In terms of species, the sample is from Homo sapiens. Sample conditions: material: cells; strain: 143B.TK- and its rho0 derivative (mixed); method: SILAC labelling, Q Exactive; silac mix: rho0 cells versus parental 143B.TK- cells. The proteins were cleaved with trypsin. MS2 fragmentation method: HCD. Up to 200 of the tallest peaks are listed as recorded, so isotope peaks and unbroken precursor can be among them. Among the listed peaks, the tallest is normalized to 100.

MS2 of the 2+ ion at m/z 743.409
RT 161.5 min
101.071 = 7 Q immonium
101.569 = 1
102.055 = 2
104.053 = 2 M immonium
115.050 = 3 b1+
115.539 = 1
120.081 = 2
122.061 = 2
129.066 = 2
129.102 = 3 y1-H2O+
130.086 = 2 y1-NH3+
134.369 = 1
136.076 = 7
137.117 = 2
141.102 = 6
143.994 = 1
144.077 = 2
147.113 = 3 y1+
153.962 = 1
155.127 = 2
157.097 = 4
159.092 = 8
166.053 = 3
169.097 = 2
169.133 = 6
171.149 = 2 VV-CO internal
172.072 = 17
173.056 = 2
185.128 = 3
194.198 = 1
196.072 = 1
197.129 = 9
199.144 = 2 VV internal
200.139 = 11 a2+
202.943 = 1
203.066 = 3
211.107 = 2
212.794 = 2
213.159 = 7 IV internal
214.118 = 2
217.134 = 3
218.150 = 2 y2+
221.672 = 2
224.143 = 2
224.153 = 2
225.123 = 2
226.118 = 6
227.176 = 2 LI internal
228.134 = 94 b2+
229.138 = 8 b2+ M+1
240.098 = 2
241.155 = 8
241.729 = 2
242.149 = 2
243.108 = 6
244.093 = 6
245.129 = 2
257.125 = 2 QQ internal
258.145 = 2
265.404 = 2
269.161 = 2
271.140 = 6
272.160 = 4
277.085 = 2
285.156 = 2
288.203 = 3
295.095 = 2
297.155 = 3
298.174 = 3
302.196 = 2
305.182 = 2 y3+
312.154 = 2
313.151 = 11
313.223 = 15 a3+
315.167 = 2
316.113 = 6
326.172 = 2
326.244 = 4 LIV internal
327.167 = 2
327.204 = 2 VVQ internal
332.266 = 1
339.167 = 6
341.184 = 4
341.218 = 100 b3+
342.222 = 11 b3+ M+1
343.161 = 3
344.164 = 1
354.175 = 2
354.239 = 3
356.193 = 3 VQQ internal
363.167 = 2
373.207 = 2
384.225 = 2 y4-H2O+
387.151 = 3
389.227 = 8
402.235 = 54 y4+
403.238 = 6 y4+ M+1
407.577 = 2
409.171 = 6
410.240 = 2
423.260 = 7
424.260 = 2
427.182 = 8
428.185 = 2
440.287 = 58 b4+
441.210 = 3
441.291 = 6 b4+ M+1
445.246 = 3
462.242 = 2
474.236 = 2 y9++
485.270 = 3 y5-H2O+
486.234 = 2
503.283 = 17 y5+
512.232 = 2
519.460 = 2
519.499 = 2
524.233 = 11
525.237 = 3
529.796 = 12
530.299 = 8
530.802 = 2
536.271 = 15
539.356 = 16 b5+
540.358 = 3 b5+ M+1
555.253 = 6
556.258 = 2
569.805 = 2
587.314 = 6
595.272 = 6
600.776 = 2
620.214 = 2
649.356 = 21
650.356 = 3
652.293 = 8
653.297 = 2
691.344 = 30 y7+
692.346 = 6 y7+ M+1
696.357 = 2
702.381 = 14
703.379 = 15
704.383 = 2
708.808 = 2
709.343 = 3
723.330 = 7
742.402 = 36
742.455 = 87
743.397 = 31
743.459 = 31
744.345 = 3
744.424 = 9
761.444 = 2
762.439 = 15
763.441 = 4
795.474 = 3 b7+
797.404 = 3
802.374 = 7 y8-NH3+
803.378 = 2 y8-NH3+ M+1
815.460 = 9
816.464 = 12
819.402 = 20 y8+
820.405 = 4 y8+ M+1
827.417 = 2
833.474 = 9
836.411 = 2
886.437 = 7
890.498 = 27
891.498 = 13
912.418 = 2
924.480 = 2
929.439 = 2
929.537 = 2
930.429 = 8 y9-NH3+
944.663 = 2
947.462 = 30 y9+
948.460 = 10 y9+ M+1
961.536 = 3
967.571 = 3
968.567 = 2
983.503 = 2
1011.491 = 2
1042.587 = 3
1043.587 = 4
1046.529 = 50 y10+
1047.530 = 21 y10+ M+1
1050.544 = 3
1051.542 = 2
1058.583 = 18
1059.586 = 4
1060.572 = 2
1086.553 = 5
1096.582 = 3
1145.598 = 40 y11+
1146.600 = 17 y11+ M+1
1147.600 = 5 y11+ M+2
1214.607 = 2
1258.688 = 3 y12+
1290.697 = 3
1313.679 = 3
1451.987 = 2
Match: (+43.01)-ALIVVQQGMTPSAK [secure, 99%]
Modified residues: carbamylation on the N-terminus; Intensity explained: 46%; Bonds covered: 12 of 13; Protein's organism: Homo sapiens; Precursor neutral mass: 1484.803 Da